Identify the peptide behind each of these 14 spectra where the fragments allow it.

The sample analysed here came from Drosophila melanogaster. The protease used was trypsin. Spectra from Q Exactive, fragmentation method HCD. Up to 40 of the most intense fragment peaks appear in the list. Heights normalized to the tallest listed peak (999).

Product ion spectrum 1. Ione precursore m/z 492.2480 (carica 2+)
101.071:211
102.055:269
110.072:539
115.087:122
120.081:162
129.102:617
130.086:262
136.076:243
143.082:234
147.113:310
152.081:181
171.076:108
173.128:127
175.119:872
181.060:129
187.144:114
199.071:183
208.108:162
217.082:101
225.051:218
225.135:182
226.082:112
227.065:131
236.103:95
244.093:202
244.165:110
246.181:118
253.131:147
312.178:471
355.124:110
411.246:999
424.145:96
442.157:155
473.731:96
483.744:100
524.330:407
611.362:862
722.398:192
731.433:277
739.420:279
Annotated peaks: 175.119: y1 | 312.178: y2 | 411.246: y3 | 524.330: y4 | 611.362: y5 | 739.420: y6 | 722.398: y6-NH3 | 227.065: b2-H2O | 355.124: b3-H2O | 442.157: b4-H2O | 102.055: a1 | 217.082: a2 | 244.093: int. DQ | 101.071: Q immonium | 110.072: H immonium
Call: Q(+0.98)DQSLVHR
Assignment confidence: about even
Not ruled out: QDQSLVHR as its M+1 isotope (less likely); QDQ(+0.98)SLVHR (less likely)
From protein: Phosphoseryl tRNA kinase, isoform A (Pstk, Q9VWF7) | Residues: 219-226 | Species: Drosophila melanogaster

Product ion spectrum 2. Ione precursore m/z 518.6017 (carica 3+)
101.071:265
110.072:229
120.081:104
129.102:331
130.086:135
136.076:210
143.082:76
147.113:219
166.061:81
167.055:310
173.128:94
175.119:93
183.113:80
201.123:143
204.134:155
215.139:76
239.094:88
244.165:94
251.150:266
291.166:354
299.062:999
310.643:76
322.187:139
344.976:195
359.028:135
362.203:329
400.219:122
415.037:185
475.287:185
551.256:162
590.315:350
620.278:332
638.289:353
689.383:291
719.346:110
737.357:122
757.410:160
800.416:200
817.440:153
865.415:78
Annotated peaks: 147.113: y1 | 204.134: y2 | 291.166: y3 | 362.203: y4 | 475.287: y5 | 590.315: y6 | 689.383: y7 | 817.440: y8 | 251.150: b2 | 322.187: b3 | 551.256: b5 | 638.289: b6 | 737.357: b7 | 865.415: b8 | 129.102: y1-H2O | 130.086: y1-NH3 | 800.416: y8-NH3 | 400.219: y8-H2O(2+) | 620.278: b6-H2O | 310.643: b6-H2O(2+) | 719.346: b7-H2O | 101.071: Q immonium | 110.072: H immonium
Call: IHANDSVQVDIASGK
Assignment confidence: almost certain
Precursor mass error: -0.8 ppm | From protein: Small ribosomal subunit protein eS4 (RpS4, P41042) | Residues: 154-168 | Species: Drosophila melanogaster

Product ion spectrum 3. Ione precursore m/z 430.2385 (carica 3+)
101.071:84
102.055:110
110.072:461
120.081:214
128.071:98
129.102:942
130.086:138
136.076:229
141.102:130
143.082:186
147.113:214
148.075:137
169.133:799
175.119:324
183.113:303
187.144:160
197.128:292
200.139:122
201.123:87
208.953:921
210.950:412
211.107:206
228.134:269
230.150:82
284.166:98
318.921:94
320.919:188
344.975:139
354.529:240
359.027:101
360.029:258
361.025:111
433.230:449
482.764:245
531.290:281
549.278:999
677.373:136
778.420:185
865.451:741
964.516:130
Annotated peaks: 175.119: y1 | 549.278: y4 | 677.373: y5 | 778.420: y6 | 865.451: y7 | 433.230: y7(2+) | 964.516: y8 | 482.764: y8(2+) | 531.290: y9(2+) | 354.529: y9(3+) | 228.134: b2 | 211.107: b2-NH3 | 200.139: a2 | 136.076: Y immonium
Call: INPVSTKPNYR
Assignment confidence: almost certain
Precursor mass error: +0.1 ppm | From protein: Probable U2 small nuclear ribonucleoprotein A' (U2A, Q9V4Q8) | Residues: 122-132 | Species: Drosophila melanogaster

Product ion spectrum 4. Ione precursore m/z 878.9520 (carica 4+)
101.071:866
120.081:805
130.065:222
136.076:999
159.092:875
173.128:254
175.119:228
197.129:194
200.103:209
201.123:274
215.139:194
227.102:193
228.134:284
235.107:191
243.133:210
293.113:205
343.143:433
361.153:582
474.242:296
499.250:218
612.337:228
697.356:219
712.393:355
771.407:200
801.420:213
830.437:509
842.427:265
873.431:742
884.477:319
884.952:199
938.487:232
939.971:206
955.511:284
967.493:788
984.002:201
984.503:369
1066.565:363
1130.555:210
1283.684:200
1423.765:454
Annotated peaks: 175.119: y1 | 830.437: y7 | 967.493: y8 | 1066.565: y9 | 1423.765: y12 | 712.393: y12(2+) | 984.002: y17(2+) | 243.133: b2 | 499.250: b4 | 612.337: b5 | 842.427: b7 | 955.511: b8 | 939.971: y16-NH3(2+) | 938.487: b8-NH3 | 215.139: a2 | 200.103: int. QA | 228.134: int. VQ | 235.107: int. AY | 293.113: int. YE | 101.071: Q immonium | 120.081: F immonium | 136.076: Y immonium | 984.503: y17(2+) iso1
Call: IEQQITELVQAYEAQENTPFLVHGENILER as its M+1 isotope
Assignment confidence: about even
Not ruled out: IEQQITELVQAYEAQEN(+0.98)TPFLVHGENILER (less likely)
The extra dalton could be deamidation or an isotope peak.
From protein: Fascetto (feo, Q9VZ62) | Residues: 403-432 | Species: Drosophila melanogaster

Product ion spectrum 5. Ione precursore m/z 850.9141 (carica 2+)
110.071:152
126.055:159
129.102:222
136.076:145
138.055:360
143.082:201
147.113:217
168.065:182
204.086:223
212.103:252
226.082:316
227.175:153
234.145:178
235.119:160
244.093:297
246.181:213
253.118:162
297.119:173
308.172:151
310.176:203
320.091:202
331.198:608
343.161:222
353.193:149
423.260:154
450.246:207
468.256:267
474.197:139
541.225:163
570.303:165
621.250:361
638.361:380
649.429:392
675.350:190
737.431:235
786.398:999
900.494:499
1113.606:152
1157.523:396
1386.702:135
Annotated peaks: 147.113: y1 | 234.145: y2 | 331.198: y3 | 468.256: y4 | 638.361: y6 | 737.431: y7 | 900.494: y8 | 1113.606: y10 | 1386.702: y13 | 786.398: y15(2+) | 244.093: b2 | 129.102: y1-H2O | 450.246: y4-H2O | 226.082: b2-H2O | 297.119: b3-H2O | 235.119: int. HP | 308.172: int. GIH | 110.071: H immonium | 136.076: Y immonium
Call: ENAN(+0.98)GTNVYVGIHPSK
Assignment confidence: highly likely
Precursor mass error: -1.7 ppm | From protein: GEO07453p1 (RpL26, Q9VVU2) | Residues: 88-103 | Species: Drosophila melanogaster

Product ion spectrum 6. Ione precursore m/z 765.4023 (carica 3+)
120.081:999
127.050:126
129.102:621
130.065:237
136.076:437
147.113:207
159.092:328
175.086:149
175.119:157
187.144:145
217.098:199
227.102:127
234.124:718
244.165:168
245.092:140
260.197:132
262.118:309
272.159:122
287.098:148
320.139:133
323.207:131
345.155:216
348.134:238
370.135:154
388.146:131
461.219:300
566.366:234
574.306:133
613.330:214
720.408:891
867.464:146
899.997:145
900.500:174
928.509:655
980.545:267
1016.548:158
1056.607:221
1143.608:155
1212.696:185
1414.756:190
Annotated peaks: 175.119: y1 | 928.509: y8 | 1056.607: y9 | 1212.696: y11 | 1414.756: y13 | 899.997: y17(2+) | 262.118: b2 | 245.092: b2-NH3 | 345.155: b3-H2O | 234.124: a2 | 272.159: int. SAI | 120.081: F immonium | 900.500: y17(2+) iso1
Call: NFTMSAILSDGVKPTLAELER as its M+2 isotope
Assignment confidence: highly likely
From protein: Transcription elongation factor SPT5 (Spt5, Q9V460) | Residues: 415-435 | Species: Drosophila melanogaster

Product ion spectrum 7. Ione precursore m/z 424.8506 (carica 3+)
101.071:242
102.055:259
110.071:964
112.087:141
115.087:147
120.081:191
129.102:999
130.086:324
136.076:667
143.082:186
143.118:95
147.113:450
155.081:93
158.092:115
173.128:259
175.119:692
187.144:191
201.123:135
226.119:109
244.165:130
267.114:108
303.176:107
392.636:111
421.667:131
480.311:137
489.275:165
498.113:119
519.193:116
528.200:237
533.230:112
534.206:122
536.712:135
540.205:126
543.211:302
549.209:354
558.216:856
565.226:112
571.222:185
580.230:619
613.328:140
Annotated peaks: 175.119: y1 | 303.176: y2 | 489.275: y4 | 536.712: y9(2+) | 580.230: y10(2+) | 201.123: b2 | 158.092: y1-NH3 | 528.200: y9-NH3(2+) | 571.222: y10-H2O(2+) | 173.128: a2 | 101.071: Q immonium | 102.055: E immonium | 112.087: R-NH3 immonium
Call: ISGETEESVQR, carrying a calcium ion in place of two protons (+37.947 Da) at an undetermined site
Assignment confidence: highly likely
From protein: Fragile X messenger ribonucleoprotein 1 homolog (Fmr1, Q9NFU0) | Residues: 267-277 | Species: Drosophila melanogaster

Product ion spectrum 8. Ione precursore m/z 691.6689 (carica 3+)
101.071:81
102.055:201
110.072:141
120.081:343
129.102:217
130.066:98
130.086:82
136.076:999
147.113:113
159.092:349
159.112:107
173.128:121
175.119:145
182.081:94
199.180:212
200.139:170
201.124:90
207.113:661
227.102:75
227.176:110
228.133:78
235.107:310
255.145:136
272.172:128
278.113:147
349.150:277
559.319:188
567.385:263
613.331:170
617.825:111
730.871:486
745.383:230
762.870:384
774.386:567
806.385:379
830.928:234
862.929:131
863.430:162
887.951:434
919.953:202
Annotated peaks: 175.119: y1 | 272.172: y2 | 559.319: y5 | 745.383: y7 | 762.870: y14(2+) | 806.385: y15(2+) | 862.929: y16(2+) | 919.953: y17(2+) | 235.107: b2 | 349.150: b3 | 255.145: y2-NH3 | 228.133: y4-NH3(2+) | 730.871: y14-CH4SO(2+) | 774.386: y15-CH4SO(2+) | 830.928: y16-CH4SO(2+) | 887.951: y17-CH4SO(2+) | 207.113: a2 | 173.128: int. LS-CO | 201.124: int. LS | 278.113: int. YN | 102.055: E immonium | 136.076: Y immonium | 863.430: y16(2+) iso1
Call: AYNLSPELSALM(+15.99)GESSLPR + a sodium ion in place of a proton (+21.982 Da) (site open)
Assignment confidence: about even

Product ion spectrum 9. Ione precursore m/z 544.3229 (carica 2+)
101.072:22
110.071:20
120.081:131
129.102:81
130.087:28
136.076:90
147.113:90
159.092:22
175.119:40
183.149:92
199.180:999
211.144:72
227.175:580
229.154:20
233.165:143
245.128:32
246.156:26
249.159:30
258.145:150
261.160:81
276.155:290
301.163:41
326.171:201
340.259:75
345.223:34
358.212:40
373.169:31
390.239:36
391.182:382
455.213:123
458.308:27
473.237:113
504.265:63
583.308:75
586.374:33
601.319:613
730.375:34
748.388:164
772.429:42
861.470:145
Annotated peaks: 147.113: y1 | 276.155: y2 | 391.182: y3 | 504.265: y4 | 601.319: y5 | 301.163: y5(2+) | 748.388: y6 | 861.470: y7 | 227.175: b2 | 340.259: b3 | 129.102: y1-H2O | 130.087: y1-NH3 | 258.145: y2-H2O | 373.169: y3-H2O | 583.308: y5-H2O | 730.375: y6-H2O | 199.180: a2 | 183.149: int. PI-CO | 211.144: int. PI | 233.165: int. LF-CO | 245.128: int. FP | 261.160: int. LF | 326.171: int. PIN(+0.98) | 358.212: int. LFP | 455.213: int. PIN(+0.98)E | 473.237: int. FPIN(+0.98) | 120.081: F immonium
Call: LILFPIN(+0.98)EK
Assignment confidence: almost certain
Precursor mass error: -1.1 ppm | From protein: Large ribosomal subunit protein eL13 (RpL13, P41126) | Residues: 123-131 | Species: Drosophila melanogaster

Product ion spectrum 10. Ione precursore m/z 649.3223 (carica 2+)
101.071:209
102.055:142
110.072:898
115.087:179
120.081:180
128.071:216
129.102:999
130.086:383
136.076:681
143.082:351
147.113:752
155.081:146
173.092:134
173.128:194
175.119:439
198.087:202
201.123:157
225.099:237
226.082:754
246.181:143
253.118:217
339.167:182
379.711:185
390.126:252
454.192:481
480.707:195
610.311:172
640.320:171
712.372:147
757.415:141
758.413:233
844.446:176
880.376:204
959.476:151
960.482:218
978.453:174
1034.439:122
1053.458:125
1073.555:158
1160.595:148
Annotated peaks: 147.113: y1 | 246.181: y2 | 757.415: y8 | 844.446: y9 | 959.476: y10 | 226.082: b2 | 339.167: b3 | 454.192: b4 | 880.376: b9 | 129.102: y1-H2O | 130.086: y1-NH3 | 1034.439: b11-H2O | 101.071: a1 | 198.087: a2 | 640.320: prec-H2O(2+)
Call: QD(-18.01)IDSPNAGATVK
Assignment confidence: highly likely
Precursor mass error: -0.7 ppm

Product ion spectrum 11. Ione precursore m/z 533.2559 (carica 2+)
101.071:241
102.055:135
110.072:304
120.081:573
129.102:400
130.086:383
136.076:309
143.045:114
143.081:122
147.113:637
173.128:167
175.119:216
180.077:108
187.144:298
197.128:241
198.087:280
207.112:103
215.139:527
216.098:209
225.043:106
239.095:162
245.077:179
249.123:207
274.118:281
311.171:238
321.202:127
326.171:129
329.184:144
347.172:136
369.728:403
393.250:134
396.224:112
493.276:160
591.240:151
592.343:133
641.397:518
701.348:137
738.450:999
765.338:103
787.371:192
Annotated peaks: 147.113: y1 | 701.348: b6 | 129.102: y1-H2O | 130.086: y1-NH3 | 347.172: y2-H2O | 591.240: y4-H2O | 326.171: b3-H2O | 102.055: a1 | 215.139: a2
Call: ELTLDEW(+31.99)K
Assignment confidence: less likely

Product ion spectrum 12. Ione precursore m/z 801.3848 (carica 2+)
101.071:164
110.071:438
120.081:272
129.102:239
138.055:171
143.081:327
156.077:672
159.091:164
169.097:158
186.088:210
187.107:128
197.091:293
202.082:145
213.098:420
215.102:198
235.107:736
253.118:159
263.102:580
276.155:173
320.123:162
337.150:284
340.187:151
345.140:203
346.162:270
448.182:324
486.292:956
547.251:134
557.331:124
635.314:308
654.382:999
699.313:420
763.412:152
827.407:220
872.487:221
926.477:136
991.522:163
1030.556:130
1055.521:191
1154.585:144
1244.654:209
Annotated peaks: 156.077: y1 | 213.098: y2 | 699.313: y6 | 827.407: y7 | 926.477: y8 | 1055.521: y9 | 1154.585: y10 | 263.102: b2 | 320.123: b3 | 448.182: b4 | 547.251: b5 | 635.314: y6-CH4SO | 763.412: y7-CH4SO | 991.522: y9-CH4SO | 235.107: a2 | 186.088: int. GQ | 101.071: Q immonium | 110.071: H immonium | 120.081: F immonium
Call: DFGQVEVKPEM(+15.99)IGH
Assignment confidence: highly likely
Precursor mass error: -0.3 ppm | From protein: 40S ribosomal protein S15 (RpS15, Q7JZW2) | Residues: 104-117 | Species: Drosophila melanogaster

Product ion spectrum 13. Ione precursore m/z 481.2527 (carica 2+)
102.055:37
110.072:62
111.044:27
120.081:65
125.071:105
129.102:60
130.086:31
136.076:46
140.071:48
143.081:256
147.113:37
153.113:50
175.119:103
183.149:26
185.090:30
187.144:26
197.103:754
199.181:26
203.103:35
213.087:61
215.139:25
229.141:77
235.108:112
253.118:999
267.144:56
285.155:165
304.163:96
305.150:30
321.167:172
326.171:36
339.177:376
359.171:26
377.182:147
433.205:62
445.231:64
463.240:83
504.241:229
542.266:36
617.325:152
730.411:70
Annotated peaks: 175.119: y1 | 304.163: y2 | 433.205: y3 | 504.241: y4 | 617.325: y5 | 730.411: y6 | 213.087: b2-H2O | 326.171: b3-H2O | 102.055: a1 | 203.103: a2
Call: ETLLAEER as its M+1 isotope
Assignment confidence: almost certain
From protein: RH64960p (Dmel\CG12818, Q9VH00) | Residues: 214-221 | Species: Drosophila melanogaster

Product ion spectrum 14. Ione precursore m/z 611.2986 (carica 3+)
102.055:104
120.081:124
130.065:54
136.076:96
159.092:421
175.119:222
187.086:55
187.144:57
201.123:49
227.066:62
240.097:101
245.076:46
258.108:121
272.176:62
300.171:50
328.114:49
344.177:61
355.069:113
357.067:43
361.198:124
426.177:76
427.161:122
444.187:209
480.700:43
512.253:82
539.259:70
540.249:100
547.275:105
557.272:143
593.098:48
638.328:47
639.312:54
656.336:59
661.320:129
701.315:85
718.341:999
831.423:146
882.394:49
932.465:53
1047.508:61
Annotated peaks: 175.119: y1 | 361.198: y2 | 547.275: y3 | 661.320: y4 | 718.341: y5 | 831.423: y6 | 932.465: y7 | 1047.508: y8 | 258.108: b2 | 444.187: b3 | 557.272: b4 | 656.336: b5 | 344.177: y2-NH3 | 701.315: y5-NH3 | 240.097: b2-H2O | 426.177: b3-H2O | 427.161: b3-NH3 | 539.259: b4-H2O | 540.249: b4-NH3 | 638.328: b5-H2O | 639.312: b5-NH3 | 882.394: b7-H2O | 227.066: int. ED-H2O | 245.076: int. ED | 272.176: int. WI-CO | 300.171: int. WI | 102.055: E immonium | 159.092: W immonium
Call: QEWIVEDTIGNWWR
Assignment confidence: almost certain
Precursor mass error: +2.7 ppm | From protein: Cleavage and polyadenylation specificity factor subunit 5 (Cpsf5, Q0E8G6) | Residues: 147-160 | Species: Drosophila melanogaster